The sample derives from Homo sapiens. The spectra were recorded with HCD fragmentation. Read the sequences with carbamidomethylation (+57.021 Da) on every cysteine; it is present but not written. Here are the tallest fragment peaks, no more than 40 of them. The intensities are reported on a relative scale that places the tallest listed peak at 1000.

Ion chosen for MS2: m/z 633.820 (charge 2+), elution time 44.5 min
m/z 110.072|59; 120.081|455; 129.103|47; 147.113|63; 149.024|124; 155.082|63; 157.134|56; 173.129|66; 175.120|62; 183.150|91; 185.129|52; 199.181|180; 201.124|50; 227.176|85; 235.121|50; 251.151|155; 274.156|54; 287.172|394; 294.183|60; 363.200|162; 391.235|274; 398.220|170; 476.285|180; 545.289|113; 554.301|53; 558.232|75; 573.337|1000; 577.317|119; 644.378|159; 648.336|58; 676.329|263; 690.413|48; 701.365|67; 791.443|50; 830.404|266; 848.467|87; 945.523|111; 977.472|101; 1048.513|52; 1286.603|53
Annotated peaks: {"175.12": "y1", "363.20": "y3", "476.29": "y4", "573.34": "y5", "287.17": "y5^2", "644.38": "y6", "791.44": "y7", "848.47": "y8", "945.52": "y9", "155.08": "PG internal", "120.08": "Imm-F"}
Peptide: [Carbamyl]-FMPGFAPLTSR [firm]
Mods: carbamylation on the N-terminus
Elemental formula: C58H87N15O15S
Calculated monoisotopic mass: 1265.6227 Da
Matched intensity: 48%
Neutral mass: 1265.625 Da